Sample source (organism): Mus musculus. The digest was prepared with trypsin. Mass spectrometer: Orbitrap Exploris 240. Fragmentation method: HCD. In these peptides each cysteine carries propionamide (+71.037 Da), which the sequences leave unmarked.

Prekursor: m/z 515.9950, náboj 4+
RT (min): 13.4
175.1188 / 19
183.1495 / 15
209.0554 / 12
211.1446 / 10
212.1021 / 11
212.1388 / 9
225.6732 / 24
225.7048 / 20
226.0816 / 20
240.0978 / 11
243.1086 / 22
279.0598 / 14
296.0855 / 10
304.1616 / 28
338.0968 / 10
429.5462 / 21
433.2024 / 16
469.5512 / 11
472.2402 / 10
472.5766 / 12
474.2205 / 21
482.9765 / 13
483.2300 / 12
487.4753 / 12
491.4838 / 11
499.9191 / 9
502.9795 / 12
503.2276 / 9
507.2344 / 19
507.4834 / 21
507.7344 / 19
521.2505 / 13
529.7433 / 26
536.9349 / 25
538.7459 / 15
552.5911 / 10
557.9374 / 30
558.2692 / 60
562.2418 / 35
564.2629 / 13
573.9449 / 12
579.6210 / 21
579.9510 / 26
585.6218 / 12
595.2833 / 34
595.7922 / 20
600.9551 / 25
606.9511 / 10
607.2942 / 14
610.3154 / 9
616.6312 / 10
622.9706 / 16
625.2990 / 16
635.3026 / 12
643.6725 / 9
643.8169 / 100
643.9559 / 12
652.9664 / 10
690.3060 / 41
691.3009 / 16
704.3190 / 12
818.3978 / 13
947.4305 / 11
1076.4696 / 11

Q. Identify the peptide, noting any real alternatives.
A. NQEQM[+15.9949]KPLEEKQEEER
Certainty: 0.99

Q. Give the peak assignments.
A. 175.1188 y1, 304.1616 y2, 433.2024 y3, 562.2418 y4, 690.3060 y5, 818.3978 y6, 947.4305 y7, 474.2205 y7^2, 1076.4696 y8, 538.7459 y8^2, 595.2833 y9^2, 643.8169 y10^2, 429.5462 y10^3, 472.2402 y11^3, 521.2505 y12^3, 606.9511 y14^3, 243.1086 b2, 529.7433 y8-H2O^2, 635.3026 y10-NH3^2, 226.0816 b2-NH3, 183.1495 internal PL-CO, 211.1446 internal PL, 472.5766 y11^3+i

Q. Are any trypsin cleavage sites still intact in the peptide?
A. Missed after K11; count 1.

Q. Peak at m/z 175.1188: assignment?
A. m/z 175.1188 is labelled y1, which refers to the last residue (R), charge 1+.